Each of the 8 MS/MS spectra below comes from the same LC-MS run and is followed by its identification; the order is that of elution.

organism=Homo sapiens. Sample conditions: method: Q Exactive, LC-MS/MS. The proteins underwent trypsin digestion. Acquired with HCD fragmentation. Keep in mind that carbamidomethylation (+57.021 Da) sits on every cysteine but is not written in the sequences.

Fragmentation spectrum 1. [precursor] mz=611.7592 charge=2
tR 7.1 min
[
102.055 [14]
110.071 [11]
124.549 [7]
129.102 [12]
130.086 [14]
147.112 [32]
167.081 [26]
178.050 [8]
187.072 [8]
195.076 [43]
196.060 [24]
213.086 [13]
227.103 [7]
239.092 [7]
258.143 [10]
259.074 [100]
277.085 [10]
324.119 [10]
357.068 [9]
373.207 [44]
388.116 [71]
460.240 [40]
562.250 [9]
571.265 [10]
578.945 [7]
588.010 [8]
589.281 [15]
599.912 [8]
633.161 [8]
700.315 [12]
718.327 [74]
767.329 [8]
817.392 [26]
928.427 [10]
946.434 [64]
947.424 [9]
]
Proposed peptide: EM(ox)EVEESPEK
Confidence: 99%
Mass error: -2.7 ppm | Explained intensity: 72% | Cleavages seen: 7 of 9 | Source protein: Formin-binding protein 4 (FNBP4, Q8N3X1) | Precursor neutral mass: 1221.504 Da | Residues the ladder does not order: E1-M2, P8-E9
Fragment assignments: 102.055: a1, 129.102: y1-H2O, 130.086: y1-NH3, 147.112: y1, 213.086: b2-CH4SO, 227.103: internal PE, 258.143: y2-H2O, 259.074: b2-H2O, 277.085: b2, 373.207: y3, 388.116: b3-H2O, 460.240: y4, 589.281: y5, 700.315: y6-H2O, 718.327: y6, 817.392: y7, 928.427: y8-H2O, 946.434: y8

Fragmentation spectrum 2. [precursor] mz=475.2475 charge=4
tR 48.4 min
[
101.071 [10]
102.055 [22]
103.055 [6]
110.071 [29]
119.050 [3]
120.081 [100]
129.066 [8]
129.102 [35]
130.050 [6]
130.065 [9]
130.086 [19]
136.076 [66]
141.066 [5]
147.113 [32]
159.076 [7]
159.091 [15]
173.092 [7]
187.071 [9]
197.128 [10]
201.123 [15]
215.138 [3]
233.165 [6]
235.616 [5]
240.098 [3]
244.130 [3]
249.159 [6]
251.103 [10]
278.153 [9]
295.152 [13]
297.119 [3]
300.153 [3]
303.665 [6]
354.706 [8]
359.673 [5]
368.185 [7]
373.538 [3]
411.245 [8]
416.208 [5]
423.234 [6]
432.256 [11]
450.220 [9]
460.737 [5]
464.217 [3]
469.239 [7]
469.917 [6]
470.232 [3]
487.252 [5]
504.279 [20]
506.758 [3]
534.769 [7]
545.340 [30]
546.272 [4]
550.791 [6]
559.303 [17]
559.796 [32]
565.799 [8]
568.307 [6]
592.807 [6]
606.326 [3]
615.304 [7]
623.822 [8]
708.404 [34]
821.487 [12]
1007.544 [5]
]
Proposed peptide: KKN(deam)DFEQGELYLREK
Confidence: 99%
Mass error: +1.4 ppm | Explained intensity: 66% | Cleavages seen: 9 of 14 | Source protein: Serine beta-lactamase-like protein LACTB, mitochondrial (LACTB, P83111) | Precursor neutral mass: 1896.961 Da | Residues the ladder does not order: N3-D4, F5-E6, G8-E9, R13-E14
Fragment assignments: 101.071: imm(Q), 102.055: imm(E), 120.081: imm(F), 129.102: b2++, 130.086: y1-NH3, 136.076: imm(Y), 147.113: y1, 159.076: internal GE-CO, 187.071: internal GE, 235.616: b4-NH3++, 244.130: b4++, 300.153: internal GEL, 354.706: y5++, 411.245: y6++, 432.256: y3, 469.239: b4-H2O, 487.252: b4, 504.279: y8++, 545.340: y4, 559.303: y9-H2O++, 559.796: y9-NH3++, 568.307: y9++, 623.822: y10-H2O++, 708.404: y5, 821.487: y6, 1007.544: y8

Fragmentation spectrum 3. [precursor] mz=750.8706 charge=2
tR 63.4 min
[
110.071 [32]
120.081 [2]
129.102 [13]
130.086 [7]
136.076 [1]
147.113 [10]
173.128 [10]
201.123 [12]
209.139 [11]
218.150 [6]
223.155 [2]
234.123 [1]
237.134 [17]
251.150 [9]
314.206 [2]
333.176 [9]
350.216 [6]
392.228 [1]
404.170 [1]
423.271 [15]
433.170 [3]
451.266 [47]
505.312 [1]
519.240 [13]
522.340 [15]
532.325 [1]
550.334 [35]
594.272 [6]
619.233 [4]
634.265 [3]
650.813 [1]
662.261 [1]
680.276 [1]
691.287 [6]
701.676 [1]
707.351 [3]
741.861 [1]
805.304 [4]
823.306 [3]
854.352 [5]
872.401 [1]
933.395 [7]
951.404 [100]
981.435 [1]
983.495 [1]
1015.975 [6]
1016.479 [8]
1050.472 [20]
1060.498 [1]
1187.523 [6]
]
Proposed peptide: SLLHVPYGDGEGEK
Confidence: 99%
Mass error: +0.7 ppm | Explained intensity: 91% | Cleavages seen: 11 of 13 | Source protein: Kynurenine formamidase (AFMID, Q63HM1) | Precursor neutral mass: 1499.727 Da | Residues the ladder does not order: G10-E11, G12-E13
Fragment assignments: 110.071: imm(H), 129.102: y1-H2O, 130.086: y1-NH3, 136.076: imm(Y), 147.113: y1, 173.128: a2, 201.123: b2, 209.139: internal HV-CO, 223.155: internal LH-CO, 237.134: internal HV, 251.150: internal LH, 314.206: b3, 333.176: y3, 350.216: internal LHV, 423.271: a4, 433.170: internal PYGD, 451.266: b4, 519.240: y5, 522.340: a5, 532.325: b5-H2O, 550.334: b5, 594.272: y11++, 619.233: internal PYGDGE, 634.265: y6, 650.813: y12++, 691.287: y7, 707.351: y13++, 741.861: precursor-H2O++, 854.352: y8, 933.395: y9-H2O, 951.404: y9, 1050.472: y10, 1187.523: y11

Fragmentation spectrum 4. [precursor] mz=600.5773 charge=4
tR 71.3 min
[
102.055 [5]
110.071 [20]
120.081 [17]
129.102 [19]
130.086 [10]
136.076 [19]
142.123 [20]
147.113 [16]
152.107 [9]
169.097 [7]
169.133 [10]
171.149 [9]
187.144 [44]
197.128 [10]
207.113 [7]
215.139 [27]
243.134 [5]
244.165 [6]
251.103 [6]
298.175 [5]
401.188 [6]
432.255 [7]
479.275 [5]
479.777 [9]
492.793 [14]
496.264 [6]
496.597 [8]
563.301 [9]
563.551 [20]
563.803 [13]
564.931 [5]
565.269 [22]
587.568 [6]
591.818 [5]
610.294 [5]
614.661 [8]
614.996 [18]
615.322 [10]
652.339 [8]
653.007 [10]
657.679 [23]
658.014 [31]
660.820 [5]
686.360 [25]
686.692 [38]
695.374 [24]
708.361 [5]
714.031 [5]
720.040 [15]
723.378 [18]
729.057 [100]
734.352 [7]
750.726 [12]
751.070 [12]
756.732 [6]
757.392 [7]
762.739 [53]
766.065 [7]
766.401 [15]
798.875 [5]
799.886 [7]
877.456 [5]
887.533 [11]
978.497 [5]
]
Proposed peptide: LTTLELLEVRRQQEEEERK
Confidence: 90%
Mass error: -0.6 ppm | Explained intensity: 44% | Cleavages seen: 8 of 18 | Source protein: Spectrin beta chain, non-erythrocytic 1 (SPTBN1, Q01082) | Precursor neutral mass: 2398.280 Da | Residues the ladder does not order: L6-E8, V9-E16, E17-R18
Fragment assignments: 102.055: imm(E), 129.102: y1-H2O, 130.086: y1-NH3, 147.113: y1, 187.144: a2, 197.128: b2-H2O, 215.139: b2, 298.175: b3-H2O, 401.188: y6-H2O++, 432.255: y3, 496.264: y11+++, 496.597: y11+++ M+1, 614.661: y14+++, 657.679: y15+++, 658.014: y15+++ M+1, 695.374: y16+++, 729.057: y17+++, 762.739: y18+++

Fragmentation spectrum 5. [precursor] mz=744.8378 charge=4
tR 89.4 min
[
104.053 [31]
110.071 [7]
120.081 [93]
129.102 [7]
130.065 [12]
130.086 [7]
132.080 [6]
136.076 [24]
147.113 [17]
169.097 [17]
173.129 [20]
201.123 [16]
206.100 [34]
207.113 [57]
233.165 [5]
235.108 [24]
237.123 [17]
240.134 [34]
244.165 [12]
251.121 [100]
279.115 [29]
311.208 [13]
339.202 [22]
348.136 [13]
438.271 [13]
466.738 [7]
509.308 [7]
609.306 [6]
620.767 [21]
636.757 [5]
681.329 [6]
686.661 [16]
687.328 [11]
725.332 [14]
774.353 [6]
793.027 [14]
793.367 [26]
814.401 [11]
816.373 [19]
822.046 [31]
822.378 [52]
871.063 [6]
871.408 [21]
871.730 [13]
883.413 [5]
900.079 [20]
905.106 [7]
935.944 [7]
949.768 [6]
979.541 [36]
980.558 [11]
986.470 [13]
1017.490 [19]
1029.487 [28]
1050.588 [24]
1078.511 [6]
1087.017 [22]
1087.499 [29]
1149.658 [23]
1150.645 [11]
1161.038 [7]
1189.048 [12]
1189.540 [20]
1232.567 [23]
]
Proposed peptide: MFSFSGFDSTNQHTVQTENRFHGSSK
Confidence: 90%
Mass error: -1.2 ppm | Explained intensity: 47% | Cleavages seen: 9 of 25 | Source protein: DnaJ homolog subfamily B member 9 (DNAJB9, Q9UBS3) | Precursor neutral mass: 2975.322 Da | Residues the ladder does not order: M1-F2, G6-F7, S9-Q12, H13-E18, N19-S25
Fragment assignments: 104.053: imm(M), 110.071: imm(H), 120.081: imm(F), 129.102: y1-H2O, 130.086: y1-NH3, 147.113: y1, 251.121: a2, 279.115: b2, 348.136: b3-H2O, 466.738: y8++, 686.661: y18+++, 793.027: y21+++, 793.367: y21+++ M+1, 814.401: y14++, 822.046: y22+++, 822.378: y22+++ M+1, 871.063: y23+++, 900.079: y24+++, 1029.487: y18++, 1087.017: y19++, 1189.048: y21++, 1189.540: y21++ M+1, 1232.567: y22++

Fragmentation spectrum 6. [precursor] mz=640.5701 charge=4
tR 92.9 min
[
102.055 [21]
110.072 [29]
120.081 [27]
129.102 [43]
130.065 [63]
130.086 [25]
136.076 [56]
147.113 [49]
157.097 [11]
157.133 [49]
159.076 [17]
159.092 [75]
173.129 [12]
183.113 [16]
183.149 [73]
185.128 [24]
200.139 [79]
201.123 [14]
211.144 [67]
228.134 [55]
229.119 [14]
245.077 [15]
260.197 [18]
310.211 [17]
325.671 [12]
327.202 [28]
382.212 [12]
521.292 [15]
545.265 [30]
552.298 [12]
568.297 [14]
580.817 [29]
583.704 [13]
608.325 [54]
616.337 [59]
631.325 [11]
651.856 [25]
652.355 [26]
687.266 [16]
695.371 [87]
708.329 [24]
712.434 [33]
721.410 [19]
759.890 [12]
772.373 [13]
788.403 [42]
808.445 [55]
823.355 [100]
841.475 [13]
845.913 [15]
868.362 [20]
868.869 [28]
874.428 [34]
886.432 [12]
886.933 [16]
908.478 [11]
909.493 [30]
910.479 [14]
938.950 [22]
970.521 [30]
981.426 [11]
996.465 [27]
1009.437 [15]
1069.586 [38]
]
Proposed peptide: NLVGALDEGDGESAAGSGGGRWRLSK
Confidence: 99%
Mass error: +1.5 ppm | Explained intensity: 39% | Cleavages seen: 13 of 25 | Source protein: Ankyrin repeat domain-containing protein SOWAHC (SOWAHC, Q53LP3) | Precursor neutral mass: 2558.251 Da | Residues the ladder does not order: N1-L2, G4-L6, G16-S25
Fragment assignments: 102.055: imm(E), 129.102: y1-H2O, 130.086: y1-NH3, 147.113: y1, 159.092: imm(W), 200.139: a2, 228.134: b2, 327.202: b3, 580.817: y11++, 616.337: y12++, 651.856: y13++, 652.355: y13++ M+1, 695.371: y14++, 759.890: y15++, 788.403: y16++, 845.913: y17++, 874.428: y18++, 938.950: y19++, 996.465: y20++

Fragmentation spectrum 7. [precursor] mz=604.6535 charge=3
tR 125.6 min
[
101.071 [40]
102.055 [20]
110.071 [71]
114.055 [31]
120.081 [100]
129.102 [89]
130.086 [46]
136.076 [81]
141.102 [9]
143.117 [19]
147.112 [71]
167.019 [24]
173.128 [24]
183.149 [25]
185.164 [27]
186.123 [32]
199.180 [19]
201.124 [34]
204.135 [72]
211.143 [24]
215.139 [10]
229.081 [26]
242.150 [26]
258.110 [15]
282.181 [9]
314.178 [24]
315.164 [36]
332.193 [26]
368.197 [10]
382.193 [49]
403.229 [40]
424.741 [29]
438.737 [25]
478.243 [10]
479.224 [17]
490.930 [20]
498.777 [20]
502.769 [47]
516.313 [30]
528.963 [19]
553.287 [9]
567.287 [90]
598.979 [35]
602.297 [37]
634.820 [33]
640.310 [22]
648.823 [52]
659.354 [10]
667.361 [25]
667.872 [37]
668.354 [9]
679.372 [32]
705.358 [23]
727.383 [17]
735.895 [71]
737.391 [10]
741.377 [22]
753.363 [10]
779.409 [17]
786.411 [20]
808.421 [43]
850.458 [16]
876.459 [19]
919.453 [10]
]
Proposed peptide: (ac)-ADLHRQLQEYLAQGK
Confidence: 99%
Mass error: +3.3 ppm | Explained intensity: 67% | Cleavages seen: 13 of 14 | Source protein: Vesicle transport protein SFT2C (SFT2D3, Q587I9) | Precursor neutral mass: 1810.939 Da | Residues the ladder does not order: R5-Q6
Fragment assignments: 101.071: imm(Q), 102.055: imm(E), 110.071: imm(H), 114.055: b1, 129.102: y1-H2O, 130.086: y1-NH3, 136.076: imm(Y), 147.112: y1, 186.123: y2-H2O, 204.135: y2, 229.081: b2, 242.150: internal QL, 258.110: internal QE, 315.164: y3-NH3, 332.193: y3, 382.193: b6++, 403.229: y4, 438.737: b7++, 479.224: b4, 490.930: y12+++, 502.769: b8++, 516.313: y5, 567.287: b9++, 598.979: precursor-NH3+++, 640.310: b10-NH3++, 648.823: b10++, 667.361: y11++, 679.372: y6, 705.358: b11++, 727.383: y12-NH3++, 735.895: y12++, 808.421: y7, 876.459: b7, 919.453: y8-NH3

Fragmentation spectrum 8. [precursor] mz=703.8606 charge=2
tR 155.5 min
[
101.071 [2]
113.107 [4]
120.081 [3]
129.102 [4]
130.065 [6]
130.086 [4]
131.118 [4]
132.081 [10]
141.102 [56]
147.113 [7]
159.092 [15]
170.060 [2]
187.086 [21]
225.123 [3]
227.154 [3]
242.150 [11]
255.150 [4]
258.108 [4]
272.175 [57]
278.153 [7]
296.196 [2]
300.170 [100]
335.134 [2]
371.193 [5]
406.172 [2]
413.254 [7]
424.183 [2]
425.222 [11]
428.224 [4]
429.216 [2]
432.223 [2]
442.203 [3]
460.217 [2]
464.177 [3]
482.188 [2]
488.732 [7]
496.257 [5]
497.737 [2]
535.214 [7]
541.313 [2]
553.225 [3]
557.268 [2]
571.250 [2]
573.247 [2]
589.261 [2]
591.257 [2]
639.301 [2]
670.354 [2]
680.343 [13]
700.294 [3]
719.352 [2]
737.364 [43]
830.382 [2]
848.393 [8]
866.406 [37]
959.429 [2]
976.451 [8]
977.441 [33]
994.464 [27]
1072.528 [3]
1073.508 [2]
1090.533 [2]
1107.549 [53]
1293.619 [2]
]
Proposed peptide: LWIQEGPSAFMK
Confidence: 99%
Mass error: +0.2 ppm | Explained intensity: 74% | Cleavages seen: 10 of 11 | Source protein: Mitochondrial glutamate carrier 2 (SLC25A18, Q9H1K4) | Precursor neutral mass: 1405.707 Da | Residues the ladder does not order: P7-S8
Fragment assignments: 101.071: imm(Q), 120.081: imm(F), 129.102: y1-H2O, 130.086: y1-NH3, 147.113: y1, 159.092: imm(W), 242.150: internal IQ, 258.108: internal QE, 272.175: a2, 278.153: y2, 300.170: b2, 371.193: internal IQE, 413.254: b3, 425.222: y3, 488.732: y9-H2O++, 496.257: y4, 497.737: y9++, 541.313: b4, 557.268: internal WIQE, 670.354: b5, 680.343: y6, 719.352: y7-H2O, 737.364: y7, 848.393: y8-H2O, 866.406: y8, 976.451: y9-H2O, 977.441: y9-NH3, 994.464: y9, 1107.549: y10, 1293.619: y11